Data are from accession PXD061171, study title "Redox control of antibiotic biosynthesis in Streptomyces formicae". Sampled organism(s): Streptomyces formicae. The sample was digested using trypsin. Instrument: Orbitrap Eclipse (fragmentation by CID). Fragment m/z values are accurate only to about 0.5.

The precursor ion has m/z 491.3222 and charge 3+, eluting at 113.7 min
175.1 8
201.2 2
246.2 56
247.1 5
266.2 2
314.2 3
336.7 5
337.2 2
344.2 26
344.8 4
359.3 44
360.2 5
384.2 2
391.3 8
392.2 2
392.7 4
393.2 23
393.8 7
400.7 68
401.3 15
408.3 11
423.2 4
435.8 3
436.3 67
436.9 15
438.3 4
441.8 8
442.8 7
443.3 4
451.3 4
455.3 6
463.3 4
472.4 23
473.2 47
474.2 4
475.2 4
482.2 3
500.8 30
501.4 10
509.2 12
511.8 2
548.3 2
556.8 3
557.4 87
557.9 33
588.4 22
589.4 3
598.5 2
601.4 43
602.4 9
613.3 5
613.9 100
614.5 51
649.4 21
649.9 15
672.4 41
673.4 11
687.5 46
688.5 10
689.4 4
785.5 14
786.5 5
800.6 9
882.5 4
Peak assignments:
- 613.9: b9++
- 557.4: b8++
- 400.7: b5++
- 436.3: b6++
- 246.2: y2+
- 687.5: b4+
- 359.3: y3+
- 601.4: y5+
- 672.4: y6+
- 500.8: b7++
- 344.2: b4++
- 472.4: y4+
- 393.2: y7++
- 588.4: b3+
- 649.4: b10++
- 785.5: y7+
- 673.4: y6+ isotope
- 688.5: b4+ isotope
- 800.6: b5+
- 602.4: y5+ isotope
- 175.1: y1+
- 360.2: y3+ isotope
- 786.5: y7+ isotope
- 336.7: y6++
- 589.4: b3+ isotope
Candidate sequences:
* (tmtpro)-AVLVIAELLAR - 99%
Monoisotopic mass: 1470.9458 Da
Cleavages seen: 8 of 10
Protein match: Hydroxyurea phosphotransferase (KY5_3704c, A0A291QAS2)
Taxon: Streptomyces formicae
Residues the ladder does not order: A1-L3